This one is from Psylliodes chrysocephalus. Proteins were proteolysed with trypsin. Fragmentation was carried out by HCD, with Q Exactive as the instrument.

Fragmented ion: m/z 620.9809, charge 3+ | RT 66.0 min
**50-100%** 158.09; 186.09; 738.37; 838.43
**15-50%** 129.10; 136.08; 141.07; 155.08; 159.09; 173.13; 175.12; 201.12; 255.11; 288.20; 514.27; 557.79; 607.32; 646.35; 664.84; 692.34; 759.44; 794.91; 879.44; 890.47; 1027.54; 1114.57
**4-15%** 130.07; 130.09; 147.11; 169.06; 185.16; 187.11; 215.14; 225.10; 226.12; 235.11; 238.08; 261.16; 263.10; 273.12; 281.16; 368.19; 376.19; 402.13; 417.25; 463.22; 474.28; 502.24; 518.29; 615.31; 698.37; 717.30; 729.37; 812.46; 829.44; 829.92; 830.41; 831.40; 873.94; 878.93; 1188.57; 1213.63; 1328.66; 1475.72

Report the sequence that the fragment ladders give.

Precursor neutral mass is 1859.921 Da (m/z 620.9809, charge state 3+).

y ions: C-terminus first, starting mass water plus a proton (19.018):
y1 175.12: +156.10 = R
y2 288.20: +113.08 = L/I
y3 417.25: +129.05 = E
y4 518.29: +101.04 = T
y5 646.35: +128.06 = Q
y6 759.44: +113.09 = L/I
y7 890.47: +131.03 = M
y8 1027.54: +137.07 = H
y9 1114.57: +87.03 = S
y10 1213.63: +99.06 = V
y11 1328.66: +115.03 = D
y12 1475.72: +147.06 = F
Remaining mass between the last y ion and MH+: 385.21 = a gap (residues unknown)

b ions in order from the N-terminus, measured from a proton (1.007):
b2 186.09: +185.08 = a gap, perhaps A + N, or G + Q
b3 273.12: +87.03 = S

Joining the ladders at b 273.12 and y 1475.72: 113.10 = L/I

Partial sequence: {185.08}SLFDVSHMLQTELR. Any L could be I.

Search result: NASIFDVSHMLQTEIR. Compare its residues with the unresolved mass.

NA weighs 185.080, for the gap of 185.08.
Total: 1859.920 Da calculated, 1859.921 Da from the precursor.

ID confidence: 99%
Matched peaks: a2 = 158.09, y12 2+ = 738.37, y14 2+ = 838.43, b2 = 186.09, y7 = 890.47, b3-H2O = 255.11, y9 = 1114.57, y2 = 288.20, y6 = 759.44, y13 2+ = 794.91, int. SI-CO = 173.13, y8 = 1027.54, y11 2+ = 664.84, y9 2+ = 557.79, y1 = 175.12, int. SI = 201.12, y5 = 646.35, y8 2+ = 514.27, y10 2+ = 607.32, y4 = 518.29, b3 = 273.12, int. SIFD = 463.22, b2-NH3 = 169.06, int. FD-CO = 235.11, int. FD = 263.10, int. IFD = 376.19, y14-NH3 2+ iso1 = 830.41, y15 2+ = 873.94, y11 = 1328.66, b4-H2O = 368.19, y10 = 1213.63, int. SH = 225.10, y14-NH3 2+ = 829.92, int. VS = 187.11, int. IF = 261.16, y12 = 1475.72, parent-NH3 3+ = 615.31, y3 = 417.25